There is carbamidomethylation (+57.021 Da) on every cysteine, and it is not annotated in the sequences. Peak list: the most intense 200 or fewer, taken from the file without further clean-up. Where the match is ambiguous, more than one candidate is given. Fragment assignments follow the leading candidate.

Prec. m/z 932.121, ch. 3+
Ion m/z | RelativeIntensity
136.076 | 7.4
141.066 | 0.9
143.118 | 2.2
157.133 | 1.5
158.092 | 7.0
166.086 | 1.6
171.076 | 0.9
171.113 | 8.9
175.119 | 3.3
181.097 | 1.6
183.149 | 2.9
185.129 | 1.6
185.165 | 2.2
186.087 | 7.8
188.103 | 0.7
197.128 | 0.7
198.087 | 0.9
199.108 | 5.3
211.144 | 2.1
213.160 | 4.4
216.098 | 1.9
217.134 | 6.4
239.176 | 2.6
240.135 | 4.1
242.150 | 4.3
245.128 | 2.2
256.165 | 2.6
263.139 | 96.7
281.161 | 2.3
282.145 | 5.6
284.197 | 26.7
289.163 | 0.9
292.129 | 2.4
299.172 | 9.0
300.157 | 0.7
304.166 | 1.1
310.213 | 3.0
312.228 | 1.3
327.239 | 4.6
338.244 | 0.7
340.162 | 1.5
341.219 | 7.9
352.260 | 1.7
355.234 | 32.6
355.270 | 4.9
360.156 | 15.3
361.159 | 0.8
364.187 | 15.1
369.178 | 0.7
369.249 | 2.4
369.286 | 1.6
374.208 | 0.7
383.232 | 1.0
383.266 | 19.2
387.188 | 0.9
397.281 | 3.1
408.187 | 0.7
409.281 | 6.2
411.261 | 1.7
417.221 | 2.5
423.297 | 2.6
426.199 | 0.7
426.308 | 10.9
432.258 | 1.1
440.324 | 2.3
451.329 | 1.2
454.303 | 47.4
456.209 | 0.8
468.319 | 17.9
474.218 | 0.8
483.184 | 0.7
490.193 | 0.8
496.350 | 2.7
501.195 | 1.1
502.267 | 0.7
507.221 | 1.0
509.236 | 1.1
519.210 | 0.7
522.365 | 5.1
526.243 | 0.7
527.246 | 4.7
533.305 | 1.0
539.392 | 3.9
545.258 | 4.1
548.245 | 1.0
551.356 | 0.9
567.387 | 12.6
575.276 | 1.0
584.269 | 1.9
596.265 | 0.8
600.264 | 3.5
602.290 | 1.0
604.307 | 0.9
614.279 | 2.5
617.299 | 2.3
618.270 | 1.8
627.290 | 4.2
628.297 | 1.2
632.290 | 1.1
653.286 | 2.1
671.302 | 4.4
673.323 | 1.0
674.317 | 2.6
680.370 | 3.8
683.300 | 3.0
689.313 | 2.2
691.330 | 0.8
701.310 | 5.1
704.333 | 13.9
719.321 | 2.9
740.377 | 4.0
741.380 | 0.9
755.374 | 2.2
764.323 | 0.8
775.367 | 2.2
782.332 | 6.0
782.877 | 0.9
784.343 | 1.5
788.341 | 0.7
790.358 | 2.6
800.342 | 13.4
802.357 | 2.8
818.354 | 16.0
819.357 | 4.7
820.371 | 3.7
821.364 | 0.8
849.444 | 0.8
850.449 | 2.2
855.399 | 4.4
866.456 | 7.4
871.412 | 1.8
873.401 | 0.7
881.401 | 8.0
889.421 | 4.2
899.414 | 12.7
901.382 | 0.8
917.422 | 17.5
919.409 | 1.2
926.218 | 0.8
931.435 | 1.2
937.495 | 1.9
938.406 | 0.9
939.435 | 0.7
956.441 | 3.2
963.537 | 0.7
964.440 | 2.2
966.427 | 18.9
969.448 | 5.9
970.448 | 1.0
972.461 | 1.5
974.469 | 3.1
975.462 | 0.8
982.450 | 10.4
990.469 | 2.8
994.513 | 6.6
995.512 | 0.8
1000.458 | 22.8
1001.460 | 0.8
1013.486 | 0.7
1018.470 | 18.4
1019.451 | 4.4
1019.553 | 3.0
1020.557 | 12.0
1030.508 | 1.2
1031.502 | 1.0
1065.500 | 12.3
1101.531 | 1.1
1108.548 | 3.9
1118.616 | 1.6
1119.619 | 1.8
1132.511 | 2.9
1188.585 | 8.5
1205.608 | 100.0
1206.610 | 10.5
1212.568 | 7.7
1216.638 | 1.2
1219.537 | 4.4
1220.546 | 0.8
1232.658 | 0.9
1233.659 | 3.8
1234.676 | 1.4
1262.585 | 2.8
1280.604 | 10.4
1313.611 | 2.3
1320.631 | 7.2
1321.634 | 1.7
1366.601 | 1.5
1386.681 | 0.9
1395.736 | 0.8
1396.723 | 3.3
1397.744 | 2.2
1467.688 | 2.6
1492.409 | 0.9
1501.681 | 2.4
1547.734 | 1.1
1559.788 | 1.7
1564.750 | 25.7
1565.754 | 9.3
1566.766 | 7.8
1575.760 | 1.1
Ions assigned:
136.076 Imm-Y
158.092 y(1)-NH3
175.119 y(1)
188.103 a(2)
198.087 b(2)-H2O
216.098 b(2)
289.163 y(3)
417.221 y(4)
490.193 b(5)-NH3
507.221 b(5)
602.290 b(6)-H2O
617.299 y(6)
673.323 b(7)-H2O
674.317 b(7)-NH3
704.333 y(7)
775.367 b(8)-NH3
966.427 y(9)
1065.500 y(10)
1212.568 y(11)
1313.611 y(12)
1501.681 y(14)
1564.750 b(15)-H2O
1565.754 b(15)-H2O isotope
1566.766 b(15)-H2O 2nd isotope
Suggested sequence: NTYGALATPIYQTSTFVFDSAEQGGR
Assignment confidence: 0.90
Elemental formula: C124H184N32O42; Matched intensity: 13%; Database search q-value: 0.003; Observed mass: 2793.341 Da
Likely also present: NALPFDPNGAWFTSGLR, charge 2, m/z 931.97; its peaks: b(2) 186.087, b(3) 299.172, y(4) 432.258, y(5) 533.305, y(6) 680.370, b(7) 755.374, y(7) 866.456, y(8) 937.495, y(9) 994.513, y(10) 1108.548, y(11) 1205.608, y(12) 1320.631

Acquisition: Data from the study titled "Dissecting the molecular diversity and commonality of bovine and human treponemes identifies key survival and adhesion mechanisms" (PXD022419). Recorded for this sample: organism: Treponema phagedenis; material: cell pellet. Protein cleavage by trypsin. Instrument: Q Exactive.